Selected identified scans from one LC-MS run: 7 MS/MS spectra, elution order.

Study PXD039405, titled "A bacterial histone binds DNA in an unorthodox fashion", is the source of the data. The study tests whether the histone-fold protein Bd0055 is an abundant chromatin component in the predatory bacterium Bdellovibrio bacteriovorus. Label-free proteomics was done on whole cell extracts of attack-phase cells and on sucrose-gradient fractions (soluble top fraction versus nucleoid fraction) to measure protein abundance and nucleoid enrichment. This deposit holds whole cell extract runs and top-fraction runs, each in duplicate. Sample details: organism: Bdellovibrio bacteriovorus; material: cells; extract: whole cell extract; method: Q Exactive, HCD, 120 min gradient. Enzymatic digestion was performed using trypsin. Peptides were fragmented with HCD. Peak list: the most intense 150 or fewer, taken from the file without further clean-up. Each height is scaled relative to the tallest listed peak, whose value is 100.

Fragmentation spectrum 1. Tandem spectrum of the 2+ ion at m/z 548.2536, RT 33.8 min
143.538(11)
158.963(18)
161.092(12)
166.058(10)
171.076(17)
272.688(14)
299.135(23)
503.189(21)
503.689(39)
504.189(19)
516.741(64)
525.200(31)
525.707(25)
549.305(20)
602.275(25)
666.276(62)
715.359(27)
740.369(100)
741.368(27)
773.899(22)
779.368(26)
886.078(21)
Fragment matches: y5 (666.276) | y6 (779.368) | y5-CH4SO (602.275) | y6-CH4SO (715.359) | b2-H2O (171.076) | b3-H2O (299.135) | a2 (161.092)
Ranked matches:
- STQINEEM[Oxidation]K 90%

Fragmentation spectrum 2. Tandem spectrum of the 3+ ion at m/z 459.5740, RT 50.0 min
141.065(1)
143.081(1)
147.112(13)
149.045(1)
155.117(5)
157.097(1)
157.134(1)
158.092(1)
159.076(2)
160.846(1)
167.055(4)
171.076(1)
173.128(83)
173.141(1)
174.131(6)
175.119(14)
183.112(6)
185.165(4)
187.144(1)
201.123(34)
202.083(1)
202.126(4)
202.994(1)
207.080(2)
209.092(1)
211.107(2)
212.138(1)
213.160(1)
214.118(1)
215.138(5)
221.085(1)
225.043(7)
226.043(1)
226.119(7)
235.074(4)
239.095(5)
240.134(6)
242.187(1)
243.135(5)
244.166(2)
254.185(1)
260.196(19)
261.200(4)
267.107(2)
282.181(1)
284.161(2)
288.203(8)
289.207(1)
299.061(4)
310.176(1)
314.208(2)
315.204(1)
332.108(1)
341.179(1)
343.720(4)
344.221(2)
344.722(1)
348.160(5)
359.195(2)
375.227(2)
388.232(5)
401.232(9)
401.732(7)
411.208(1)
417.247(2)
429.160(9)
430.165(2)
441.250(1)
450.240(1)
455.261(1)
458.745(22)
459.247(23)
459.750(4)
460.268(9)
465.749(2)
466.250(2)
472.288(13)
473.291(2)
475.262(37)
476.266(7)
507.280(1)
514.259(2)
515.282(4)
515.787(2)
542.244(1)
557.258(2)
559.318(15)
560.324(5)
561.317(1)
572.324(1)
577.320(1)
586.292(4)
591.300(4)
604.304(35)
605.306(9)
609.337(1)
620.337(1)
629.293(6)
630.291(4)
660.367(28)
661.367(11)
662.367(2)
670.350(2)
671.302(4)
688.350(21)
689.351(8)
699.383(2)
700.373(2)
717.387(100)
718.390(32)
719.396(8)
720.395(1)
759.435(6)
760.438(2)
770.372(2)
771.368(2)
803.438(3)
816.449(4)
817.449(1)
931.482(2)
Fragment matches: y1 (147.112) | y2 (260.196) | y3 (375.227) | y5 (591.300) | y6 (688.350) | y7 (816.449) | y8 2+ (465.749) | y9 2+ (515.282) | b2 (235.074) | b3 (348.160) | y2-H2O (242.187) | y6-H2O (670.350) | b2-CH4SO (171.076) | b3-CH4SO (284.161) | a2 (207.080) | y2 13C (261.200) | y8 2+ 13C (466.250) | y9 2+ 13C (515.787) | y6 13C (689.351) | y7 13C (817.449)
Ranked matches:
- M[Oxidation]SLVNKPSEDIK 90%

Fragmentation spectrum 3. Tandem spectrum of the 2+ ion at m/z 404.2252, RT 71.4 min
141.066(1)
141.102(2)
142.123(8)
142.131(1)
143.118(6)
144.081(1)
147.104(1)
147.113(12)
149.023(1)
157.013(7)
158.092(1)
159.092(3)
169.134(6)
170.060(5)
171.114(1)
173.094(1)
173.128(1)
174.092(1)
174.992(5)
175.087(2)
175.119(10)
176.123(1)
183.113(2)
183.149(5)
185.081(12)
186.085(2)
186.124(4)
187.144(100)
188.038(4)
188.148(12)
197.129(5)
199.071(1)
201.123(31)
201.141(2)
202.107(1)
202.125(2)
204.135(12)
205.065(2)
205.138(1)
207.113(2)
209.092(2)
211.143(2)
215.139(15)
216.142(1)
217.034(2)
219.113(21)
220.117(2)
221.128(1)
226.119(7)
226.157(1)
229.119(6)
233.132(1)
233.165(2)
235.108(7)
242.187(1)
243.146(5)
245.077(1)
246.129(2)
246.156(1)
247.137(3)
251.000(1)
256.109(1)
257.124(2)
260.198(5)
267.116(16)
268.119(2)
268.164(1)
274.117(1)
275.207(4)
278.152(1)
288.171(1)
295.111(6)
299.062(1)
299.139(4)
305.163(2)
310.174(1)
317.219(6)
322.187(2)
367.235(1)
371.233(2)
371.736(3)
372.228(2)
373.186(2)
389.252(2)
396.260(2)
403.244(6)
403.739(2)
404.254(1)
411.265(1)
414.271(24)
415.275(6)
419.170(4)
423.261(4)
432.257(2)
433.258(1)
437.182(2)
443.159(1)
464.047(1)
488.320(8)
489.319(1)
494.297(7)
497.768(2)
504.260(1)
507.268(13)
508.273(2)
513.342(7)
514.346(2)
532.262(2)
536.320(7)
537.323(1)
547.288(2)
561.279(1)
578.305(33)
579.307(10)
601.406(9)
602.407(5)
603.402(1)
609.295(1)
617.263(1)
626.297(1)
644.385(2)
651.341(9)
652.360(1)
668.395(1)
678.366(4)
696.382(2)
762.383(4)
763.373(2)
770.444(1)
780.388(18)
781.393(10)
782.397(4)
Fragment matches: y1 (147.113) | y2 (204.135) | y3 (317.219) | y4 (414.271) | y5 (513.342) | y6 (644.385) | b2 (295.111) | y2-H2O (186.124) | y4-H2O (396.260) | a2 (267.116) | y2 13C (205.138) | a2 13C (268.119) | y4 13C (415.275) | y5 13C (514.346)
Ranked matches:
- YMVPIGK 90%

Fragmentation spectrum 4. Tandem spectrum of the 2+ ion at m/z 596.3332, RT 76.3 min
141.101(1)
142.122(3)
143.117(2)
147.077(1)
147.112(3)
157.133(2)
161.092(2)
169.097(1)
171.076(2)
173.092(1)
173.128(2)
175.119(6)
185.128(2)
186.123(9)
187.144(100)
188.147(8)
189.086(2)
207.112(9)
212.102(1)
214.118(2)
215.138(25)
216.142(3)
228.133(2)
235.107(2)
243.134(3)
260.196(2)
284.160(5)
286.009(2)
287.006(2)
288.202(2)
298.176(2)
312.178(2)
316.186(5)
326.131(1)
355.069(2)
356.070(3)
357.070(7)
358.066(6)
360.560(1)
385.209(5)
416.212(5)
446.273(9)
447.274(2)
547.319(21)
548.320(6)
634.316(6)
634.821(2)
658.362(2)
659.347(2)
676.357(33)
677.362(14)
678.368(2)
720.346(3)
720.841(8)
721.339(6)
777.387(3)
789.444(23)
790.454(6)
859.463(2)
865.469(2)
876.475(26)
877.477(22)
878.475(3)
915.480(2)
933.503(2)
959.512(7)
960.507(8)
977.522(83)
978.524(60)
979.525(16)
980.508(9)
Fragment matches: y1 (175.119) | y2 (288.202) | y4 (446.273) | y5 (547.319) | y6 (676.357) | y7 (789.444) | y8 (876.475) | y9 (977.522) | b2 (215.138) | b3 (316.186) | y9-H2O (959.512) | b3-H2O (298.176) | b4-H2O (385.209) | a2 (187.144) | TS-CO internal (161.092) | TS-H2O internal (171.076) | TS internal (189.086) | LE internal (243.134) | a2 13C (188.147) | b2 13C (216.142) | y4 13C (447.274) | y5 13C (548.320) | y6 13C (677.362) | y6 13C2 (678.368) | y7 13C (790.454) | y8 13C (877.477) | y8 13C2 (878.475) | y9 13C (978.524) | y9 13C2 (979.525)
Ranked matches:
- TITSLETGTIR 99%

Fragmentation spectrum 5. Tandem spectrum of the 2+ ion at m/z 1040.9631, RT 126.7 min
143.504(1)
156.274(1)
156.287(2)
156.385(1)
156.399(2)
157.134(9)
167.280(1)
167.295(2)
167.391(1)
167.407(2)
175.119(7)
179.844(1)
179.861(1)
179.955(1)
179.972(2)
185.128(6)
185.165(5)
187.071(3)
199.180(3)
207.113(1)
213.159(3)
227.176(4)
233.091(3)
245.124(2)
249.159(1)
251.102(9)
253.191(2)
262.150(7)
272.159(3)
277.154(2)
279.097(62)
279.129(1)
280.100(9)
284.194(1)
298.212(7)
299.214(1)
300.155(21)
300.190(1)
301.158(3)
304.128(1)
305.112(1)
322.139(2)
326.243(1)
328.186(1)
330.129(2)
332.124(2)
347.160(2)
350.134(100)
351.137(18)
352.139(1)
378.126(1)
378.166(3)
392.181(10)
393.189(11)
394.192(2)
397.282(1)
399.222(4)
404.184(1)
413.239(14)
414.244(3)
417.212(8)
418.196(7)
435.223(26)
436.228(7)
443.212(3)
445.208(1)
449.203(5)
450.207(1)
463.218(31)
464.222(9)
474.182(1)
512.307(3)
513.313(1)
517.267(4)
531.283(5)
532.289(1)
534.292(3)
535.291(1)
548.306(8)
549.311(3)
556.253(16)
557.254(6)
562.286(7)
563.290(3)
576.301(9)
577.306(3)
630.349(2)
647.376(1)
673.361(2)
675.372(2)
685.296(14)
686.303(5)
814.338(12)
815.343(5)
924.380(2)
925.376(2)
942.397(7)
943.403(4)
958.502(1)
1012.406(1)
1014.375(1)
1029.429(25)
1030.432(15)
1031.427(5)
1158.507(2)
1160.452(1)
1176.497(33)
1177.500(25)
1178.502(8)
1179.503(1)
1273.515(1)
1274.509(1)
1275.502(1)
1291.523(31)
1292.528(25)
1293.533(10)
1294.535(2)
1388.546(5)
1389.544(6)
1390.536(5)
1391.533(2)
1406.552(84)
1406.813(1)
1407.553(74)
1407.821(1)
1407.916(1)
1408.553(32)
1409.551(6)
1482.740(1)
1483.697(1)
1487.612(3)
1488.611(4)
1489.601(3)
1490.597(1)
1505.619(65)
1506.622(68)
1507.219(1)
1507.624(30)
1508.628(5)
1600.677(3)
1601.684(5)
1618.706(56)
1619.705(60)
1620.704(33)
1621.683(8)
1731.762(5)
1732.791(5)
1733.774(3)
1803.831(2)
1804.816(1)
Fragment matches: y1 (175.119) | y2 (262.150) | y3 (393.189) | y4 (556.253) | y5 (685.296) | y6 (814.338) | y7 (942.397) | y8 (1029.429) | y9 (1176.497) | y10 (1291.523) | y11 (1406.552) | y12 (1505.619) | y13 (1618.706) | b2 (279.097) | b3 (350.134) | b4 (463.218) | b5 (576.301) | b6 (675.372) | y2-NH3 (245.124) | y7-H2O (924.380) | y7-NH3 (925.376) | y8-NH3 (1012.406) | y10-H2O (1273.515) | y11-H2O (1388.546) | y12-H2O (1487.612) | y13-H2O (1600.677) | y13-NH3 (1601.684) | b3-H2O (332.124) | b4-H2O (445.208) | a2 (251.102) | a3 (322.139) | a4 (435.223) | a5 (548.306) | a6 (647.376) | AI-CO internal (157.134) | AI internal (185.128) | LV-CO internal (185.165) | DA internal (187.071) | IL-CO internal (199.180) | LV internal (213.159) | IL internal (227.176) | AIL internal (298.212) | DAI internal (300.155) | ILV internal (326.243) | LVD internal (328.186) | VDD internal (330.129) | DDF internal (378.126) | AILV internal (397.282) | DAIL internal (413.239) | LVDD internal (443.212) | SQEE internal (474.182) | b2 13C (280.100) | AIL internal 13C (299.214) | DAI internal 13C (301.158) | b3 13C (351.137) | b3 13C2 (352.139) | y3 13C (394.192) | DAIL internal 13C (414.244) | a4 13C (436.228) | b4 13C (464.222) | a5 13C (549.311) | y4 13C (557.254) | b5 13C (577.306) | y5 13C (686.303) | y6 13C (815.343) | y7 13C (943.403) | y8 13C (1030.432) | y8 13C2 (1031.427) | y9 13C (1177.500) | y9 13C2 (1178.502) | y9 13C3 (1179.503) | y10-H2O 13C (1274.509) | y10-H2O 13C2 (1275.502) | y10 13C (1292.528) | y10 13C2 (1293.533) | y10 13C3 (1294.535) | y11-H2O 13C (1389.544) | y11-H2O 13C2 (1390.536) | y11-H2O 13C3 (1391.533) | y11 13C (1407.553) | y11 13C2 (1408.553) | y11 13C3 (1409.551) | y12-H2O 13C (1488.611) | y12-H2O 13C2 (1489.601) | y12-H2O 13C3 (1490.597) | y12 13C (1506.622) | y12 13C2 (1507.624) | y12 13C3 (1508.628) | y13 13C (1619.705) | y13 13C2 (1620.704)
Ranked matches:
- YDAILVDDFSQEEYMSR 99%

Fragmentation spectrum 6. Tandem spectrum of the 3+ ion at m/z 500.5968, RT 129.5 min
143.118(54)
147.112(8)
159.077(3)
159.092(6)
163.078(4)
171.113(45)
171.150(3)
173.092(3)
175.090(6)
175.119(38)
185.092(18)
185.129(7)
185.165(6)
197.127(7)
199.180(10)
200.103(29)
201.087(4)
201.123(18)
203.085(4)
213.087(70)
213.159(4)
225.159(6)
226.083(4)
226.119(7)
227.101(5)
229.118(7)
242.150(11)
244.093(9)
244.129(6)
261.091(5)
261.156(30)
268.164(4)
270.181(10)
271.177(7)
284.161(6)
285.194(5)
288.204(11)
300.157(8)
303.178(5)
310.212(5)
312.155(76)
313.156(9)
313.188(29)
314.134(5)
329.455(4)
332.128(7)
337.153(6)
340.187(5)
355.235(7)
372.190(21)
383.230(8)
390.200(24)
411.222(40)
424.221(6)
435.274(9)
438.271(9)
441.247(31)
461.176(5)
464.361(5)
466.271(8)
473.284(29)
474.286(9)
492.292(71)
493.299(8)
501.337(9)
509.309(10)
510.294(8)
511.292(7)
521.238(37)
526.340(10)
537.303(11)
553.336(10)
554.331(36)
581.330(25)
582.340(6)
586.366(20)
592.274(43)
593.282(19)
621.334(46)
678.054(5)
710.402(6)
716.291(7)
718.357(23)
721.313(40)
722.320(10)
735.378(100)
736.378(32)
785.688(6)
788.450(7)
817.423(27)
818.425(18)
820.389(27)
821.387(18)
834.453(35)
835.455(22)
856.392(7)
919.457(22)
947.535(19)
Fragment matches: y1 (147.112) | y2 (261.156) | y3 (390.200) | y4 (521.238) | y5 (592.274) | y6 (721.313) | y7 (820.389) | y8 (919.457) | b2 (171.113) | b3 (270.181) | b6 (581.330) | y2-NH3 (244.129) | y3-H2O (372.190) | a2 (143.118) | a6 (553.336) | VEA internal (300.157) | LVP internal (310.212) | VPD internal (312.155) | EAM internal (332.128) | VPDV internal (411.222) | PDVVV internal (510.294) | VPD internal 13C (313.156) | y5 13C (593.282) | y6 13C (722.320) | y7 13C (821.387)
Ranked matches:
- GLVPDVVVEAMENK 99%
Probably co-isolated: AGIAQILVNEGFIR [z=3] - y1 (175.119) | b3 (242.150) | y2 (288.204) | b4 (313.188) | y3 (435.274) | b5 (441.247) | y4 (492.292) | b6 (554.331) | y5 (621.334) | y6 (735.378) | y8 (947.535)

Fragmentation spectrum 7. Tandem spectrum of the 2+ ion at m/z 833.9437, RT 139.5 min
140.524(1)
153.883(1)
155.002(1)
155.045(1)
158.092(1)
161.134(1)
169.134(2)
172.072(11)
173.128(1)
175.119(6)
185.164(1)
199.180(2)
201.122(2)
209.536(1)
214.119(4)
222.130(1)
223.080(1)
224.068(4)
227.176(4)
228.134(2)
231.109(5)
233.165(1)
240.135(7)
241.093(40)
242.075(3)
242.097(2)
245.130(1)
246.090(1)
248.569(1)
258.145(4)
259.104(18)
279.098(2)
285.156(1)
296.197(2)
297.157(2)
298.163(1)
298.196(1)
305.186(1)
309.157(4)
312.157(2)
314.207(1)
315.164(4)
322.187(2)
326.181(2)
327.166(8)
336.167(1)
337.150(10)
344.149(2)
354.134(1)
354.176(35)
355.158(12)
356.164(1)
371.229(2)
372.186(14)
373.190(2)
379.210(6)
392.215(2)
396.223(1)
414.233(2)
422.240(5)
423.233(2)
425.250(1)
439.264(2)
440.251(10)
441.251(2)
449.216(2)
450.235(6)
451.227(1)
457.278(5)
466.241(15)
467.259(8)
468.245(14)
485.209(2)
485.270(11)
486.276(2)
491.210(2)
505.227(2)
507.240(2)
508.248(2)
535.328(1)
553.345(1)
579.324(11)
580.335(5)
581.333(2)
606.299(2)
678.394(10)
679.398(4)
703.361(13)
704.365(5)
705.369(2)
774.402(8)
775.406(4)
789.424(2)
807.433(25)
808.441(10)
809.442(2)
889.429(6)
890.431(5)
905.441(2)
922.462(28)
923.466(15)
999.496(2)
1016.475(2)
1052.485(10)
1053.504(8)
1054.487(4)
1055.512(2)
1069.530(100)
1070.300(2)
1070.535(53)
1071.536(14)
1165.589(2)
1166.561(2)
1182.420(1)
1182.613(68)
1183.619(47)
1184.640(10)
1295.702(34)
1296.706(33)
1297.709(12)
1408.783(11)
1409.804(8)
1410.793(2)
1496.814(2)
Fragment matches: y1 (175.119) | y2 (322.187) | y3 (379.210) | y4 (466.241) | y5 (579.324) | y6 (678.394) | y7 (807.433) | y8 (922.462) | y9 (1069.530) | y10 (1182.613) | y11 (1295.702) | y12 (1408.783) | b2 (172.072) | b3 (259.104) | b4 (372.186) | b5 (485.270) | y1-NH3 (158.092) | y4-NH3 (449.216) | y7-H2O (789.424) | y8-NH3 (905.441) | y10-NH3 (1165.589) | b2-NH3 (155.045) | b3-H2O (241.093) | b3-NH3 (242.075) | b4-H2O (354.176) | b4-NH3 (355.158) | b5-H2O (467.259) | b5-NH3 (468.245) | a3 (231.109) | a5 (457.278) | SL-CO internal (173.128) | LL-CO internal (199.180) | SL internal (201.122) | LL internal (227.176) | GSL-H2O internal (240.135) | GSL internal (258.145) | SLL-H2O internal (296.197) | SLL internal (314.207) | GSLL internal (371.229) | FDEV internal (491.210) | IFDE internal (505.227) | b3-H2O 13C (242.097) | b4-NH3 13C (356.164) | b4 13C (373.190) | b5 13C (486.276) | y6 13C (679.398) | y7 13C (808.441) | y7 13C2 (809.442) | y8 13C (923.466) | y9 13C (1070.535) | y9 13C2 (1071.536) | y10 13C (1183.619) | y11 13C (1296.706) | y11 13C2 (1297.709)
Ranked matches:
- NGSLLIFDEVISGFR 99%